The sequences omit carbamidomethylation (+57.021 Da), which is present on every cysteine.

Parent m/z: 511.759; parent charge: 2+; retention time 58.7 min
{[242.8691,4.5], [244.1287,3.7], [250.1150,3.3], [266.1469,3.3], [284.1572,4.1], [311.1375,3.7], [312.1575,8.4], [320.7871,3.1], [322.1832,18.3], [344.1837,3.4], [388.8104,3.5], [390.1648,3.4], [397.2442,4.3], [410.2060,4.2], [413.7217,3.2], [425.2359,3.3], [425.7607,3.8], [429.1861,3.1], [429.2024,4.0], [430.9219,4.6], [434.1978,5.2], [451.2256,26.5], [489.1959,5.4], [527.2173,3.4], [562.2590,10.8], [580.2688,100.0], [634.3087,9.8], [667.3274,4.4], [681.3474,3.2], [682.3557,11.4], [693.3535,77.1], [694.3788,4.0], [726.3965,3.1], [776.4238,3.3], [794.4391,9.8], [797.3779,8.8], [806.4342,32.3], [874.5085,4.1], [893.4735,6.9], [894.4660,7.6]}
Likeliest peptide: ESLLEEFR, near certain
Molecular formula: C45H71N11O16; Monoisotopic mass: 1021.5080 Da; Intensity explained: 67%; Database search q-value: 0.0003; Residues whose order the peaks leave open: F7-R8
Ion assignments: b3-H2O+ = 312.1575 | y2+ = 322.1832 | b4-H2O+ = 425.2359 | y3-NH3+ = 434.1978 | y3+ = 451.2256 | y4-H2O+ = 562.2590 | y4+ = 580.2688 | y5+ = 693.3535 | y6+ = 806.4342 | y7+ = 893.4735

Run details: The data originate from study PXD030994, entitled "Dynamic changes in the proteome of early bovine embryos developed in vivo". Species: Bos taurus. Peptides were produced with trypsin as the protease. Mass spectrometer used: timsTOF Pro.